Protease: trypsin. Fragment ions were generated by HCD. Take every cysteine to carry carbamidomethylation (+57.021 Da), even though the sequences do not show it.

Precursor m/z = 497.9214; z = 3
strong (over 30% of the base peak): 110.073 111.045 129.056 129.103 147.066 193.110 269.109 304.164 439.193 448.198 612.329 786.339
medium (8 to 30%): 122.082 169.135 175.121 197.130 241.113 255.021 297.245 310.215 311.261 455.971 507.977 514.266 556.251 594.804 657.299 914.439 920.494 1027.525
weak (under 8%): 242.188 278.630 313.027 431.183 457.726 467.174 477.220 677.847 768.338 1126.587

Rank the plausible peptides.
HMPVLKETHDER
Posterior probability: 99%

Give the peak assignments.
110.073 -> immonium H; 169.135 -> PV-CO internal; 175.121 -> y1; 197.130 -> PV internal; 241.113 -> a2; 242.188 -> LK internal; 269.109 -> b2; 278.630 -> y4++; 304.164 -> y2; 310.215 -> PVL internal; 457.726 -> y7++; 514.266 -> y8++; 556.251 -> y4; 594.804 -> b10++; 612.329 -> y10++; 657.299 -> y5; 677.847 -> y11++; 768.338 -> y6-H2O; 786.339 -> y6; 914.439 -> y7; 1027.525 -> y8; 1126.587 -> y9

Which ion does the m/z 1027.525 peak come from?
m/z 1027.525, ion y8, the last 8 residues (LKETHDER), charge 1+.

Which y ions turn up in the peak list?
y1, y2, y4, y5, y6, y7, y8, y9, y10 and y11.

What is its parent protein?
N-chimaerin (CHN1, P15882), residues 160 to 171.